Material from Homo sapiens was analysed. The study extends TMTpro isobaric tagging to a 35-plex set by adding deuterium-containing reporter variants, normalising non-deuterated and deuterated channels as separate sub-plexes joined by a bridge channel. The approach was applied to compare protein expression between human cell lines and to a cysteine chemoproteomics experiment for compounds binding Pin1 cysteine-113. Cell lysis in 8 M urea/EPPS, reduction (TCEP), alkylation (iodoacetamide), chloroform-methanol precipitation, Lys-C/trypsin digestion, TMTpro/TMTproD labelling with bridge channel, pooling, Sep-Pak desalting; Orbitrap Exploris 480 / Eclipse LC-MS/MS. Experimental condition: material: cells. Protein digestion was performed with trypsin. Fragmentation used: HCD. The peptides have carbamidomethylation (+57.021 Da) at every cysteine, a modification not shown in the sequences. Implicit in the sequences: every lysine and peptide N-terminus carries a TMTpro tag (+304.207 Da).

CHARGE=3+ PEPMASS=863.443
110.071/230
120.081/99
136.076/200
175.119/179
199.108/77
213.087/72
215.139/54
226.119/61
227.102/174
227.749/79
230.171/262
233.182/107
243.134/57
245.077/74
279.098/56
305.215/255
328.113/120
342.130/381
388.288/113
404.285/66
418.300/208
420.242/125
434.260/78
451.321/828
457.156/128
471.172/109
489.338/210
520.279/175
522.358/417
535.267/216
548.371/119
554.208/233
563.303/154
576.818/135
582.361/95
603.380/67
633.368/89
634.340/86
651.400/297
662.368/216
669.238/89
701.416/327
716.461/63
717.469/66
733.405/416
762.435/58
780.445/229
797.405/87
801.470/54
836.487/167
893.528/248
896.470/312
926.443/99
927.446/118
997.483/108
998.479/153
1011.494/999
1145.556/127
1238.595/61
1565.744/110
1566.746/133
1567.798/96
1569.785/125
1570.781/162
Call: EEVAYDPEDETILEEAK
ID confidence: 0.99
Other possibilities: nothing close
Theoretical neutral mass: 2587.3038 Da; Backbone bonds with an ion: 11 of 16; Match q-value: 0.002; From protein: Death-inducer obliterator 1 (DIDO1, Q9BTC0); Position in protein: 1422-1438; Neutral mass: 2587.307 Da
Ions assigned: 136.08 -> imm Y; 199.11 -> PE-CO internal; 213.09 -> DP internal; 215.14 -> TI internal; 227.10 -> PE internal; 243.13 -> LE internal; 245.08 -> ED internal; 279.10 -> YD internal; 305.22 -> intact tag; 342.13 -> DPE internal; 434.26 -> b1; 451.32 -> y1; 457.16 -> DPED internal; 471.17 -> PEDE internal; 522.36 -> y2; 563.30 -> b2; 651.40 -> y3; 662.37 -> b3; 733.41 -> b4; 762.44 -> y4-H2O; 780.45 -> y4; 893.53 -> y5; 896.47 -> b5; 1011.49 -> b6